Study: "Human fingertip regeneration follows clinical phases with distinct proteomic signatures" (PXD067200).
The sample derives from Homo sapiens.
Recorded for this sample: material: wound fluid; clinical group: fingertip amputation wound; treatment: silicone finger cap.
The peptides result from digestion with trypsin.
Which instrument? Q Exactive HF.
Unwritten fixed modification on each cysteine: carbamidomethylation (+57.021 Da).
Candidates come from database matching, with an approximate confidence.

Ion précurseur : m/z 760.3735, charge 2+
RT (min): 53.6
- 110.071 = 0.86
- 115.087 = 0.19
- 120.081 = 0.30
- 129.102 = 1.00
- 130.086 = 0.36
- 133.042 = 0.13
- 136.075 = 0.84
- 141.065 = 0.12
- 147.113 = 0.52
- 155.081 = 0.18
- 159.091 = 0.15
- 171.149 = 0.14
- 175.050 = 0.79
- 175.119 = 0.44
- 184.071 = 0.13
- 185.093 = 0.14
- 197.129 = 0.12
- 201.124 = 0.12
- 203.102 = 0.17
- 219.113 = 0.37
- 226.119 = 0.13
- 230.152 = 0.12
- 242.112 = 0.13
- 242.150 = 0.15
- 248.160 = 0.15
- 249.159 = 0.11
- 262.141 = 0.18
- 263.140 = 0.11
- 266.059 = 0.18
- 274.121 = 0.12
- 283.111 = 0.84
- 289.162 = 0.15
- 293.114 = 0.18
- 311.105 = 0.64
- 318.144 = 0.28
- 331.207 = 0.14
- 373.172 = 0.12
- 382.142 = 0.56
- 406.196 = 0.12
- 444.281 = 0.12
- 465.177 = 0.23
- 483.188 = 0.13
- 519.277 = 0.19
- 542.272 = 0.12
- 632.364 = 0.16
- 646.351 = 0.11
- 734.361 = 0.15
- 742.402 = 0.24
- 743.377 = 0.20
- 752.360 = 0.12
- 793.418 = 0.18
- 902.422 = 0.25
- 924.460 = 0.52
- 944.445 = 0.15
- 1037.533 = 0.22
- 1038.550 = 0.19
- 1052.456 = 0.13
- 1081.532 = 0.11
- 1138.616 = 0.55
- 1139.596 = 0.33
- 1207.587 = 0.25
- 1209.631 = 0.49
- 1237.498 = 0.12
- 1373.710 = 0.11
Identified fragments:
* 129.102 = y1-H2O
* 130.086 = y1-NH3
* 136.075 = Imm-Y
* 147.113 = y1
* 262.141 = y2
* 283.111 = a2
* 311.105 = b2
* 318.144 = b3-CH4SO
* 373.172 = y3-H2O
* 382.142 = b3
* 406.196 = int. IYE
* 465.177 = b4-H2O
* 483.188 = b4
* 519.277 = y4
* 632.364 = y5
* 924.460 = y7
* 1037.533 = y8
* 1209.631 = y10
Candidate: M[+15.9949]YATIYELKEDK
How sure: near certain
Molecular formula: C68H106N14O23S | Mass error: +3.2 ppm | Organism: Homo sapiens | Precursor neutral mass: 1518.732 Da | Order not shown by the fragments: M1-Y2, Y6-E7, K9-E10